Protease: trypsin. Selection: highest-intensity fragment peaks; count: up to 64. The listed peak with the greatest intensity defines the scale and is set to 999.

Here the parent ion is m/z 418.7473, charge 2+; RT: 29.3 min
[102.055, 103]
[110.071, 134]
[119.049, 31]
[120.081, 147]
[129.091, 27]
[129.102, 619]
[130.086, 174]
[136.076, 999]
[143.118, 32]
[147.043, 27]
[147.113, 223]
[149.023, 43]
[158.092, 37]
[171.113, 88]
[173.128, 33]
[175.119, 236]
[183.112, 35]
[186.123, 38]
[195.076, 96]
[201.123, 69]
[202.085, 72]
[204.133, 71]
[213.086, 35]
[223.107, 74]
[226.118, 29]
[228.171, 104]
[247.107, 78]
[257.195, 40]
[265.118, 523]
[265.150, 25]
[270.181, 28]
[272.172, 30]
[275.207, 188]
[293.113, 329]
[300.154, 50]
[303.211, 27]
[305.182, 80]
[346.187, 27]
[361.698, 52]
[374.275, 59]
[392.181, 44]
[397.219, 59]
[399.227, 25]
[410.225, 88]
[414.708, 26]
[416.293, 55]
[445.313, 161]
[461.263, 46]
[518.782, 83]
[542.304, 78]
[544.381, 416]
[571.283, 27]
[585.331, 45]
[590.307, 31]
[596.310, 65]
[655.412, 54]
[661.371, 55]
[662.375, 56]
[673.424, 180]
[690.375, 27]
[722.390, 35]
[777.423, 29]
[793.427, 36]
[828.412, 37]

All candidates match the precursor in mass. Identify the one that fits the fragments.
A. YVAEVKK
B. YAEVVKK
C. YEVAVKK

Answer: C
Matched ions (b and y): 5 for A, 5 for B and 9 for C.

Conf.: 99%
Fragment annotation:
immonium Y	136.076
y1-18	129.102
a2	265.118
y5	544.381
b2	293.113
y1	147.113
y2	275.207
y6	673.424
y1-17	130.086
y4	445.313
internal VK	228.171
immonium E	102.055
internal VA	171.113
y3	374.275
y6-18	655.412
internal EVA	300.154
b3	392.181
y2-18	257.195
internal VA-28	143.118
internal VAV	270.181
b6	690.375